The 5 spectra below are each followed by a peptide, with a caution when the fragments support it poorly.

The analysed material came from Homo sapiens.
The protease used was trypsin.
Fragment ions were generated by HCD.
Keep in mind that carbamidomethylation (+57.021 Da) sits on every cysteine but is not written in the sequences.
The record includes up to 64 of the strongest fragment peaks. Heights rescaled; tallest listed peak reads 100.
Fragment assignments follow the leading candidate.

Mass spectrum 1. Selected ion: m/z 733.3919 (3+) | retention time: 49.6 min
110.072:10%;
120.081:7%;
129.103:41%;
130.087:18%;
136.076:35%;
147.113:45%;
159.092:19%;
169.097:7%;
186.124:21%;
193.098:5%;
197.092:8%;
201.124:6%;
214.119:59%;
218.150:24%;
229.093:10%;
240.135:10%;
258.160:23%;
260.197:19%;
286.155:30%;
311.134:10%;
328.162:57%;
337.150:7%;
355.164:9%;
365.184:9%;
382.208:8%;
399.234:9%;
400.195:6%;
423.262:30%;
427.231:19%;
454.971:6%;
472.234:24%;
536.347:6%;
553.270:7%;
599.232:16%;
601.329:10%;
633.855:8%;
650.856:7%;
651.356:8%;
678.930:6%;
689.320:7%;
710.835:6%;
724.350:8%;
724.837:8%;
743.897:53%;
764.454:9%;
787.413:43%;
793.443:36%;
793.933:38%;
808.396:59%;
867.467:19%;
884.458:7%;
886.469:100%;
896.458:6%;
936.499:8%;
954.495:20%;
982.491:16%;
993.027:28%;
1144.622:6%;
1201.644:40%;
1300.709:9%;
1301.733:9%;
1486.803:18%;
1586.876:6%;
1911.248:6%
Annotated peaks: 147.113 [y1], 218.150 [y2], 787.413 [y7], 1144.622 [y10], 1201.644 [y11], 601.329 [y11++], 1300.709 [y12], 650.856 [y12++], 1486.803 [y13], 743.897 [y13++], 886.469 [y15++], 993.027 [y17++], 214.119 [b2], 328.162 [b3], 427.231 [b4], 129.103 [y1-H2O], 130.087 [y1-NH3], 201.124 [y2-NH3], 197.092 [b2-NH3], 311.134 [b3-NH3], 982.491 [b17-NH3++], 186.124 [a2], 399.234 [a4], 229.093 [int. NN], 258.160 [int. VW-CO], 286.155 [int. VW], 400.195 [int. NVW], 472.234 [int. WVW], 159.092 [immonium W], 651.356 [y12++ iso1]
Shortlist:
- VNNVWVWVGTQKPLTEEAK | 99%
Order not shown by the fragments: V1-N2, W5-V6, T10-K12, P13-E17

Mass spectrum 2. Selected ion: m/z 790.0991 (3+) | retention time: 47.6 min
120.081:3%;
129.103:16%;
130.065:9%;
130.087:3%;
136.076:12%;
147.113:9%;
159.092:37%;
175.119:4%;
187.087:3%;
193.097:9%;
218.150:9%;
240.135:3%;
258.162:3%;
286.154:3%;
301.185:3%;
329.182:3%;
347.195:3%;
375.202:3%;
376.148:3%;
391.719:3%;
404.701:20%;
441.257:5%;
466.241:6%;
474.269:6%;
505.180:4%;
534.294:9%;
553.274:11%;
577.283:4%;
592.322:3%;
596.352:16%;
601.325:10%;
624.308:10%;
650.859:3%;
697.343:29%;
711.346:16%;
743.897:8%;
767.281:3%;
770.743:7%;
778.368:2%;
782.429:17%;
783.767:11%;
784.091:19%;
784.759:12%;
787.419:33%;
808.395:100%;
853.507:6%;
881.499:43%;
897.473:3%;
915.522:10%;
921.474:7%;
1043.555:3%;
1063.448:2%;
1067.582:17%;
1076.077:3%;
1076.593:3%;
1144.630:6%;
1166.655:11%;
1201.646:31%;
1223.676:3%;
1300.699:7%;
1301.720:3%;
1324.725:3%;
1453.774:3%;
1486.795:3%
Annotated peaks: 147.113 [y1], 218.150 [y2], 347.195 [y3], 577.283 [y5], 787.419 [y7], 915.522 [y8], 1043.555 [y9], 1144.630 [y10], 1201.646 [y11], 601.325 [y11++], 1300.699 [y12], 650.859 [y12++], 1486.795 [y13], 743.897 [y13++], 1453.774 [b12], 1076.077 [b18++], 129.103 [y1-H2O], 130.087 [y1-NH3], 329.182 [y3-H2O], 592.322 [y11-H2O++], 782.429 [b13-H2O++], 784.091 [precursor-H2O+++], 159.092 [immonium W]
Shortlist:
- (+42.01)-KVNNVWVWVGTQKPLTEEAK | 80%
- K(+42.01)VNNVWVWVGTQKPLTEEAK | 10%
The site of the modification is ambiguous.

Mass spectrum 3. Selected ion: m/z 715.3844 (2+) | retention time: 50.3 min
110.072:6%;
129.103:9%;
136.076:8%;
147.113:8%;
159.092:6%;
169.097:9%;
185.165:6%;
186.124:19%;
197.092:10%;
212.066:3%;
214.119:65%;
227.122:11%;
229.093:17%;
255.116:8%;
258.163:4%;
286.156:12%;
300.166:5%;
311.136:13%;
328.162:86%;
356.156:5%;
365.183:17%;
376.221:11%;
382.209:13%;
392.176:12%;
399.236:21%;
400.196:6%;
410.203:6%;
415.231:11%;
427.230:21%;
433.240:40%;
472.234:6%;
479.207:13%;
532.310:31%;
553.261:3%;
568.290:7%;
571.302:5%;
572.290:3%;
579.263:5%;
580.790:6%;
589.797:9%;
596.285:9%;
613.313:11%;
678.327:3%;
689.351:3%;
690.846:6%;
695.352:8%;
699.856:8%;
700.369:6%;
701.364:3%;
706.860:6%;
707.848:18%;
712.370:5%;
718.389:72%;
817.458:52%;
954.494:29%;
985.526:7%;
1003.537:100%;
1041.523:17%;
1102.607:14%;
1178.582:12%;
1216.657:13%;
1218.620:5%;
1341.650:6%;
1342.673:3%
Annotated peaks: 147.113 [y1], 376.221 [y3], 433.240 [y4], 532.310 [y5], 718.389 [y6], 817.458 [y7], 1003.537 [y8], 1102.607 [y9], 1216.657 [y10], 214.119 [b2], 328.162 [b3], 427.230 [b4], 613.313 [b5], 129.103 [y1-H2O], 415.231 [y4-H2O], 701.364 [y6-NH3], 985.526 [y8-H2O], 197.092 [b2-NH3], 311.136 [b3-NH3], 410.203 [b4-NH3], 596.285 [b5-NH3], 695.352 [b6-NH3], 186.124 [a2], 300.166 [a3], 399.236 [a4], 229.093 [int. NN], 286.156 [int. VW], 400.196 [int. NVW], 472.234 [int. WVW], 571.302 [int. VWVW], 159.092 [immonium W]
Shortlist:
- VNNVWVWVGTQK | 99%
Order not shown by the fragments: V1-N2, T10-Q11

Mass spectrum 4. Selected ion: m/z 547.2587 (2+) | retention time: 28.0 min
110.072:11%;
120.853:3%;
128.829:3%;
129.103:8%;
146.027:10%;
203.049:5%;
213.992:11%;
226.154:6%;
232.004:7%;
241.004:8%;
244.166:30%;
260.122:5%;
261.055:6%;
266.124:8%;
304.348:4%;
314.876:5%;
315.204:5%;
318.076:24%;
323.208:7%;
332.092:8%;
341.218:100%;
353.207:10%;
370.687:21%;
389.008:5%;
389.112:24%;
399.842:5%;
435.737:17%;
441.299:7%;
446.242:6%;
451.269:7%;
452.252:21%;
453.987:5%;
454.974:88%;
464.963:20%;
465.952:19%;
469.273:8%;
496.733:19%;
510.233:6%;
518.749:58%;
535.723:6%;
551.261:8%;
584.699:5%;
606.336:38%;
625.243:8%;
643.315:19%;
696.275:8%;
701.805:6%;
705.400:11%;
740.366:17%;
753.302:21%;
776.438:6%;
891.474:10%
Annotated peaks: 244.166 [y2], 341.218 [y3], 469.273 [y4], 606.336 [y5], 705.400 [y6], 353.207 [y6++], 776.438 [y7], 891.474 [y8], 446.242 [y8++], 203.049 [b1], 318.076 [b2], 389.112 [b3], 625.243 [b5], 753.302 [b6], 129.103 [y1-H2O], 226.154 [y2-H2O], 323.208 [y3-H2O], 451.269 [y4-H2O], 452.252 [y4-NH3], 266.124 [int. HQ], 110.072 [immonium H]
Shortlist:
- (+42.01)-CDAVHQPPK | 99%
Order not shown by the fragments: P8-K9

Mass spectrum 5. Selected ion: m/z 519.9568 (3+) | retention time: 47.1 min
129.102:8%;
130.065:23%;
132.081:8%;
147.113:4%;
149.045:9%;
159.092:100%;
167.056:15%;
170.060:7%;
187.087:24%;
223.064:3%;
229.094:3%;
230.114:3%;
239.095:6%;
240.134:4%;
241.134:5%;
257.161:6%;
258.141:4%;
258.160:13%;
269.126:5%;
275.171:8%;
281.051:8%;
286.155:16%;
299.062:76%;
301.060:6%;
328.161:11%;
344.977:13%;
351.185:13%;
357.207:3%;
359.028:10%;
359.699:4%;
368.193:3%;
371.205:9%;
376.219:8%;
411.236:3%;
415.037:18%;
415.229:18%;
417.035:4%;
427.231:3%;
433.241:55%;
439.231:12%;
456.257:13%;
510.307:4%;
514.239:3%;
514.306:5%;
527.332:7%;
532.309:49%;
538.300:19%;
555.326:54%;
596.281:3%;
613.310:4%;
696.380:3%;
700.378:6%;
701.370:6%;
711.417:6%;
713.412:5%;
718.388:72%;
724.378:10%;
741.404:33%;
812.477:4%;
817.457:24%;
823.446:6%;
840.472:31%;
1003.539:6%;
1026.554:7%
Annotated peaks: 147.113 [y1], 275.171 [y2], 376.219 [y3], 433.241 [y4], 532.309 [y5], 718.388 [y6], 359.699 [y6++], 817.457 [y7], 1003.539 [y8], 456.257 [b4], 555.326 [b5], 741.404 [b6], 371.205 [b6++], 840.472 [b7], 1026.554 [b8], 129.102 [y1-H2O], 257.161 [y2-H2O], 415.229 [y4-H2O], 700.378 [y6-H2O], 351.185 [y6-NH3++], 439.231 [b4-NH3], 538.300 [b5-NH3], 724.378 [b6-NH3], 823.446 [b7-NH3], 527.332 [a5], 713.412 [a6], 812.477 [a7], 229.094 [int. NN], 230.114 [int. TQ], 258.160 [int. VW-CO], 286.155 [int. VW], 328.161 [int. VNN], 427.231 [int. VNNV], 514.239 [int. NNVW], 159.092 [immonium W]
Shortlist:
- KVNNVWVWVGTQK | 99%
Order not shown by the fragments: K1-N4